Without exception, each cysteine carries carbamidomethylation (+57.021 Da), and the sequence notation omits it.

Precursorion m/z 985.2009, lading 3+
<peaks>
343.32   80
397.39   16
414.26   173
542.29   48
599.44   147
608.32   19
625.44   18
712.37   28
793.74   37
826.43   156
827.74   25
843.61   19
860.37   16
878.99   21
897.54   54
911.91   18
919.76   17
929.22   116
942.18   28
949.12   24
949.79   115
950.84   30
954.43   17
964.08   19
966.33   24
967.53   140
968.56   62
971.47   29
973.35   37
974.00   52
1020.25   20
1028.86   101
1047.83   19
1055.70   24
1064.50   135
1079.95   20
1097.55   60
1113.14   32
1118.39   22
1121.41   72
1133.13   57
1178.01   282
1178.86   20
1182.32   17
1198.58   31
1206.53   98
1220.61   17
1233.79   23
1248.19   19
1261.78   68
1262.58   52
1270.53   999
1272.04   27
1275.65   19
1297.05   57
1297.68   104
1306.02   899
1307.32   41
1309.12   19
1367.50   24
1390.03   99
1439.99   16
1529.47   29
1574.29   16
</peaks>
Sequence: RANVDPALVQEVFFGNVLSANLGQAPAR
P(correct): 0.90
Elemental formula: C131H209N39O39; Bond coverage: 8 of 27; Observed mass: 2952.581 Da; Order not shown by the fragments: R1-V17, L18-S19, P26-R28
Peak labels:
y3 +PAR 343.32
y4 +A 414.26
y5 +Q 542.29
y6 +G 599.44
y7 +L 712.37
y8 +N 826.43
y9 +A 897.54
y11 +LS 1097.55
b17^2 929.22
b19^2 +LS 1028.86
b22^2 +ANL 1178.01
b23^2 +G 1206.53
b24^2 +Q 1270.53
b25^2 +A 1306.02
y10-17 967.53
b20-18^2 1055.70
b24-18^2 1261.78
b10 or b20^2 1064.50
b27^2 or y27-18^2 1390.03
y10-17 isotope 968.56

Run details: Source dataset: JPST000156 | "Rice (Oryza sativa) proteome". The sample derives from Oryza sativa. Proteins were cut into peptides with trypsin. Instrument of acquisition: LTQ Orbitrap. Fragment tolerance: 0.5 m/z.